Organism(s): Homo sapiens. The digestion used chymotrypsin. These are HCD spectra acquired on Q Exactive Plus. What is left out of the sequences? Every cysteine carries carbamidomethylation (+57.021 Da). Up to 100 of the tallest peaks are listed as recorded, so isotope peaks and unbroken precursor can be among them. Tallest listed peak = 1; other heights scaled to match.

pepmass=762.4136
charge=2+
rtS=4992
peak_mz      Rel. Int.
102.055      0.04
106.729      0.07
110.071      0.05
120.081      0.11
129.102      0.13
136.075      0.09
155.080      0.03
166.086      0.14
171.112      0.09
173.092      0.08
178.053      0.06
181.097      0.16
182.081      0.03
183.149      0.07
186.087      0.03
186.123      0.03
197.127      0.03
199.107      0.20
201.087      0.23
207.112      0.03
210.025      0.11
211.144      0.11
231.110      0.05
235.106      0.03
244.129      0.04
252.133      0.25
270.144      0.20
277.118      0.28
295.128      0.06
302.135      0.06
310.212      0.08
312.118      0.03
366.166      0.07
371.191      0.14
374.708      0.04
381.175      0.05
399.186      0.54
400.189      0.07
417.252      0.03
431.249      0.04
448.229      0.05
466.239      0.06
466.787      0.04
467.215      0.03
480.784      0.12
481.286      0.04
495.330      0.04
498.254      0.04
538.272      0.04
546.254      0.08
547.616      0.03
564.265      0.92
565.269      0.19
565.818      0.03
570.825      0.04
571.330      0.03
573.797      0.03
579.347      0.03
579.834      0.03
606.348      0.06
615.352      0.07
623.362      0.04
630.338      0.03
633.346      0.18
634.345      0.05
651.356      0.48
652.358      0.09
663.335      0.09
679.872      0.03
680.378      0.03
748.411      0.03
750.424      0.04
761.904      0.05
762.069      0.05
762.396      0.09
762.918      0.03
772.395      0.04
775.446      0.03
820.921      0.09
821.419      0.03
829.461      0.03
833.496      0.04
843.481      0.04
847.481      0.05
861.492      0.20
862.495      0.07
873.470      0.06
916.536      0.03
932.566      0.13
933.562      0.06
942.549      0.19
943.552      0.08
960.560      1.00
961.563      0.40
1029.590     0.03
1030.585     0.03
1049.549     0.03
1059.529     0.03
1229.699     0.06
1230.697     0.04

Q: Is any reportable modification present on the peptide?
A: None.

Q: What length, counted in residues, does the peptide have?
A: The peptide is 15 residues long.

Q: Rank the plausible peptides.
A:
1. GKHGGTIPIVPTAEF [99%]

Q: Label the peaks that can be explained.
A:
y1: 166.086
y2: 295.128
y3: 366.166
y4: 467.215
y5: 564.265
y6: 663.335
y8: 873.470
b2: 186.123
b6: 538.272
b7: 651.356
b8: 748.411
b8^2+: 374.708
b9: 861.492
b9^2+: 431.249
b10: 960.560
b10^2+: 480.784
b12^2+: 579.834
b13: 1229.699
b13^2+: 615.352
b14^2+: 679.872
y2-H2O: 277.118
y5-H2O: 546.254
b7-H2O: 633.346
b9-H2O: 843.481
b10-H2O: 942.549
b12-H2O^2+: 570.825
b13-H2O^2+: 606.348
a7: 623.362
a9: 833.496
a10: 932.566
int. TA-H2O: 155.080
int. PT-CO: 171.112
int. TA: 173.092
int. PT-H2O: 181.097
int. IP-CO: 183.149
int. VP: 197.127
int. PT: 199.107
int. AE: 201.087
int. IP: 211.144
int. PTA-H2O: 252.133
int. PTA: 270.144
int. TAE: 302.135
int. PIV: 310.212
int. PTAE: 399.186
int. PIVPTA: 579.347
E immonium: 102.055
H immonium: 110.071
F immonium: 120.081
int. PTAE isotope: 400.189
b10^2+ isotope: 481.286
y5 isotope: 565.269
b12-H2O^2+ isotope: 571.330
b7-H2O isotope: 634.345
b7 isotope: 652.358
b14^2+ isotope: 680.378
b9 isotope: 862.495
a10 isotope: 933.562
b10-H2O isotope: 943.552
b10 isotope: 961.563
b13 isotope: 1230.697